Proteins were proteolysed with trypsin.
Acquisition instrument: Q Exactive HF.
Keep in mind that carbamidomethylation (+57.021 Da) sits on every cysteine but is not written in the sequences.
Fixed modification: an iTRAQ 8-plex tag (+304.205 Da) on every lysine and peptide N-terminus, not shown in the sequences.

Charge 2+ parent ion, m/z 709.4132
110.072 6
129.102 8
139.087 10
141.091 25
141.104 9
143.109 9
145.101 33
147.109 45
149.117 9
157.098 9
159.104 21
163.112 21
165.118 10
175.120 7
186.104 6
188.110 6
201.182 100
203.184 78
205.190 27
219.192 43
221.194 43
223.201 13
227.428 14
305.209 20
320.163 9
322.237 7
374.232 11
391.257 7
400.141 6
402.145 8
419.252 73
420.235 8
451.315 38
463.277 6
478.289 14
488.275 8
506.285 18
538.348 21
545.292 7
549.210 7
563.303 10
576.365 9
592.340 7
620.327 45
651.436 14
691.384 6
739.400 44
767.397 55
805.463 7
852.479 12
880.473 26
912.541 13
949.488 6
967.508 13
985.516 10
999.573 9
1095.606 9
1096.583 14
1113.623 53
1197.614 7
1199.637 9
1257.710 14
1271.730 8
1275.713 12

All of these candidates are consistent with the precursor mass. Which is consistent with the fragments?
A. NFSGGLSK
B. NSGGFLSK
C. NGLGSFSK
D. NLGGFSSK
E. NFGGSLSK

It is B, NSGGFLSK. b and y ion matches: 8 for A, 12 for B, 6 for C, 6 for D and 8 for E.

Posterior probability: 99%
Assigned peaks: b1+ 419.252, b5+ 767.397, b4+ 620.327, a5+ 739.400, y1+ 451.315, b6+ 880.473, y2+ 538.348, tag ion 305.209, b2+ 506.285, a2+ 478.289, y3+ 651.436, b7+ 967.508, y6+ 912.541, a6+ 852.479, b3+ 563.303, y7+ 999.573, b2-H2O+ 488.275, a1+ 391.257, b3-H2O+ 545.292, b7-H2O+ 949.488